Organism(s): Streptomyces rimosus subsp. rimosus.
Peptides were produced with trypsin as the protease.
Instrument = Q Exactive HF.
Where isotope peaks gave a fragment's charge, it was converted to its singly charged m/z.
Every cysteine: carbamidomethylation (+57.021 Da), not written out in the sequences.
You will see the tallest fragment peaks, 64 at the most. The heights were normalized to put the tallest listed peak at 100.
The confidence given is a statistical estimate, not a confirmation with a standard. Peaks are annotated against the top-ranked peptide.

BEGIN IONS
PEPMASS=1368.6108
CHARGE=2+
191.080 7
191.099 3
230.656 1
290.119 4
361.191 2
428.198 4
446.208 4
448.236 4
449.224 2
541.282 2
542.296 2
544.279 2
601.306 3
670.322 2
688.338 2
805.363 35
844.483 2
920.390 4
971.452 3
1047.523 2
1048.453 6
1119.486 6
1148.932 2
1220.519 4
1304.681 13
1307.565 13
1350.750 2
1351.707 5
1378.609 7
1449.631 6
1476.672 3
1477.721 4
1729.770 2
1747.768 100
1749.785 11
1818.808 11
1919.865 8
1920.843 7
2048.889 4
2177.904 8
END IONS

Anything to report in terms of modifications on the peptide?
None to report.

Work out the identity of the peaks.
y2: 361.191
y3: 448.236
y8: 805.363
y9: 920.390
y11: 1048.453
y12: 1119.486
y13: 1220.519
y14: 1307.565
y15: 1378.609
y16: 1449.631
y19: 1747.768
y20: 1818.808
y21: 1919.865
y22: 2048.889
y23: 2177.904
b3: 290.119
b5: 446.208
b7: 688.338
y19-H2O: 1729.770
b5-H2O: 428.198
b6-H2O: 541.282
b7-H2O: 670.322
b10-H2O: 971.452

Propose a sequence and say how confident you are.
TMGVGIEETAPSNAASTAGADGGGGESWR (0.99)